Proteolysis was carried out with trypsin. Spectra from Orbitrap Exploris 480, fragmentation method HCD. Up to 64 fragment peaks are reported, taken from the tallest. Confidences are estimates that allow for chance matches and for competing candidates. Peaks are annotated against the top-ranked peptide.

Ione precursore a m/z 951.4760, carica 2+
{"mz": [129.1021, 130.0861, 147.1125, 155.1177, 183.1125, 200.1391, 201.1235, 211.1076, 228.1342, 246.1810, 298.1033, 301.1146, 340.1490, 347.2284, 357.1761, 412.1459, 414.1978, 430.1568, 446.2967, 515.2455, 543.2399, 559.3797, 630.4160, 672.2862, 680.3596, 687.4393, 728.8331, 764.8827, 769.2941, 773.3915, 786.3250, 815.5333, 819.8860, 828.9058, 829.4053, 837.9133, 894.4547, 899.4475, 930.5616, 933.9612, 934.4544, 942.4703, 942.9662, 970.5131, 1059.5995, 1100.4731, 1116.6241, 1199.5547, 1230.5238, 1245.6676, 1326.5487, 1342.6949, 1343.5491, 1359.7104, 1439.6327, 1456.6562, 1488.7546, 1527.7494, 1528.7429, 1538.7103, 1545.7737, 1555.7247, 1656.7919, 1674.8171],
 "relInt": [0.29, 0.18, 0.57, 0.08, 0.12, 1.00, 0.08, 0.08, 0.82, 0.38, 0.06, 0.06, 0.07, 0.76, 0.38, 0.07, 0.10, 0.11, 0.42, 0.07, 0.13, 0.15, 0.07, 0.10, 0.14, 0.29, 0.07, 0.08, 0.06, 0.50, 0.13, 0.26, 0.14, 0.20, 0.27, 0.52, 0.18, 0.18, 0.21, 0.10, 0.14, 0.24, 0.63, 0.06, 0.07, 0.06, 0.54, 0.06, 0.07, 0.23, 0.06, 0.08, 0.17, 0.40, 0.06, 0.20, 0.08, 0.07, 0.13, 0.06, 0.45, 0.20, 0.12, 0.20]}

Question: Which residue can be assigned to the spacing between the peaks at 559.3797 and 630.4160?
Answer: gap=71.0363; residue=alanine (A); residue mass=71.0371

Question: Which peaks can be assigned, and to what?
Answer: 129.1021 (y1-18), 130.0861 (y1-17), 147.1125 (y1), 183.1125 (int VT-18), 200.1391 (a2), 201.1235 (int VT), 211.1076 (b2-17), 228.1342 (b2), 246.1810 (y2), 301.1146 (int GEN), 340.1490 (b3-17), 347.2284 (y3), 357.1761 (b3), 414.1978 (b4), 430.1568 (int Q(+0.98)GEN), 446.2967 (y4), 515.2455 (a5), 543.2399 (b5), 559.3797 (y5), 630.4160 (y6), 672.2862 (b13^2+), 680.3596 (y13^2+), 687.4393 (y7), 728.8331 (b14^2+), 764.8827 (y15-17^2+), 769.2941 (b7-17), 773.3915 (y15^2+), 786.3250 (b7), 815.5333 (y8), 819.8860 (b16-18^2+), 829.4053 (y16-17^2+), 837.9133 (y16^2+), 894.4547 (y17^2+), 930.5616 (y9), 942.4703 (parent-18^2+), 942.9662 (parent-17^2+), 1059.5995 (y10), 1116.6241 (y11), 1245.6676 (y12), 1326.5487 (b13-17), 1342.6949 (y13-17), 1359.7104 (y13), 1439.6327 (b14-17), 1456.6562 (b14), 1488.7546 (y14), 1528.7429 (y15-17), 1545.7737 (y15), 1555.7247 (b15), 1674.8171 (y16)

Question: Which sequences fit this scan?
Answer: NLQ(+0.98)GENEGEDKGAIVTVK
How sure: 99%